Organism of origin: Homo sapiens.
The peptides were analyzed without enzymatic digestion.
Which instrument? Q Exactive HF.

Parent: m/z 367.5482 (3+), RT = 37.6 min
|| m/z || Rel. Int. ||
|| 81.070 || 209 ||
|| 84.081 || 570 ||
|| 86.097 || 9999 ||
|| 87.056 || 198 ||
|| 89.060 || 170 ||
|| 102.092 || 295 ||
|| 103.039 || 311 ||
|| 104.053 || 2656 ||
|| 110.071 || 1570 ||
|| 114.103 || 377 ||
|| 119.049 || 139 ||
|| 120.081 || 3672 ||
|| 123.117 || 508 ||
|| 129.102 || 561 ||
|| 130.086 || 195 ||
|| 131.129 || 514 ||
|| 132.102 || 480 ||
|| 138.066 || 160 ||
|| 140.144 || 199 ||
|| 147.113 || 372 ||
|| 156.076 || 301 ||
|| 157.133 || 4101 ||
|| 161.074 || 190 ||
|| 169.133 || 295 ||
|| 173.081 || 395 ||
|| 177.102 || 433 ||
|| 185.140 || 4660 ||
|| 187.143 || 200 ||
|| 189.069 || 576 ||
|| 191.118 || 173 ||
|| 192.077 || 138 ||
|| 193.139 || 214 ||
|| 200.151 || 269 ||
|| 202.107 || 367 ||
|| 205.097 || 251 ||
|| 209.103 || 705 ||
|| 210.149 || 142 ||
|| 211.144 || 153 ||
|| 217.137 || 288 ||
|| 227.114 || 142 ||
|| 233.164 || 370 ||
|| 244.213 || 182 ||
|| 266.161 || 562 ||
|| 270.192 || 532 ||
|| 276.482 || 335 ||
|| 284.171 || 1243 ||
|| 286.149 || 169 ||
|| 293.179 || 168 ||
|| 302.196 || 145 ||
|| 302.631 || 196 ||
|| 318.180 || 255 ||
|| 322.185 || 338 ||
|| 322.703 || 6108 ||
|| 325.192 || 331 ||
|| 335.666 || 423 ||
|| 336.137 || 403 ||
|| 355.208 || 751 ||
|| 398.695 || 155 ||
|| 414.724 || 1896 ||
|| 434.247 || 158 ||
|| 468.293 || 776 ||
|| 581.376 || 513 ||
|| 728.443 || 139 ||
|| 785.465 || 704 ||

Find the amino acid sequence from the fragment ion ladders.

The precursor m/z of 367.5482 at charge 3+ translates to a neutral mass of 1099.623 Da.

Reading from the C-terminal end, the y series starts at water plus a proton (19.018):
y1 147.113: +128.095 = K
y2 284.171: +137.058 = H
y3 355.208: +71.037 = A
y4 468.293: +113.085 = L/I
y5 581.376: +113.083 = L/I
y6 728.443: +147.067 = F
y7 785.465: +57.022 = G
Subtract the last y ion from the whole peptide (MH+): 315.17 = a gap, left open

Result: <gap 315.17>GFLLAHK, incomplete where a mass is shown. Any L could be I.

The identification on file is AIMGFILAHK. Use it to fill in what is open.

315.17: AIM, 315.162 by calculation
Its calculated mass is 1099.621 Da, and the precursor gives 1099.623.

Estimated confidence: confident, 99%
Fragment ions: 86.097 imm. L/I; 157.133 a2; 120.081 imm. F; 104.053 imm. M; 110.071 imm. H; 284.171 y2; 468.293 y4; 355.208 y3; 209.103 int(AH); 785.465 y7; 189.069 int(MG); 84.081 imm. K-17; 266.161 y2-18; 129.102 y1-18; 581.376 y5; 177.102 int(GF-28); 336.137 int(MGF); 147.113 y1; 322.185 int(LAH); 318.180 int(GFI); 205.097 int(GF); 130.086 y1-17; 161.074 int(MG-28); 728.443 y6